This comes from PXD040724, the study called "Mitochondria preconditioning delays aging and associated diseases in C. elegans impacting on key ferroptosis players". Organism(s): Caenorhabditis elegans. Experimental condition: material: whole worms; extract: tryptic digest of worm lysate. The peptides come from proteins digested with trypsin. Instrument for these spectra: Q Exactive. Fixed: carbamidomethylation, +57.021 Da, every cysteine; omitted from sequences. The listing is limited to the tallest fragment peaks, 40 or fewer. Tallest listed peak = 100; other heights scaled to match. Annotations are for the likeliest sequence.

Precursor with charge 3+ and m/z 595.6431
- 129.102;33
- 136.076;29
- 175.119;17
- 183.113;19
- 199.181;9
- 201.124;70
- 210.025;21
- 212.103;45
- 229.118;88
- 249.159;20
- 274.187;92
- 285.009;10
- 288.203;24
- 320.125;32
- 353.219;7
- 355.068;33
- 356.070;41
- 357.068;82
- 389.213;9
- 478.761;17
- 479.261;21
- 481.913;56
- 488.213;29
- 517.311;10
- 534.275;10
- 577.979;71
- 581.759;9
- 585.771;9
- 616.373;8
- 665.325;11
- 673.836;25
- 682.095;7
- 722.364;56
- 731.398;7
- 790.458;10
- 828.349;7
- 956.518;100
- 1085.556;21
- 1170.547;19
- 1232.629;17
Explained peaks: 175.119 y1 | 274.187 y2 | 389.213 y3 | 517.311 y4 | 616.373 y5 | 731.398 y6 | 956.518 y8 | 478.761 y8++ | 1085.556 y9 | 1232.629 y10 | 673.836 y11++ | 722.364 y12++ | 481.913 y12+++ | 229.118 b2 | 534.275 y9-H2O++ | 665.325 y11-NH3++ | 201.124 a2 | 212.103 internal PN | 488.213 internal PNFE
Sequences that fit:
1) EVIPNFEPQDVKDVR (prob. 99%)
Modifications: none
Theoretical neutral mass: 1783.9105 Da
Mass error: -1.7 ppm
Protein match: DNA replication licensing factor MCM3 (mcm-3, Q9XVR7)
Position in protein: 276-290
Protein's organism: Caenorhabditis elegans
Order not shown by the fragments: E1-V2, P8-Q9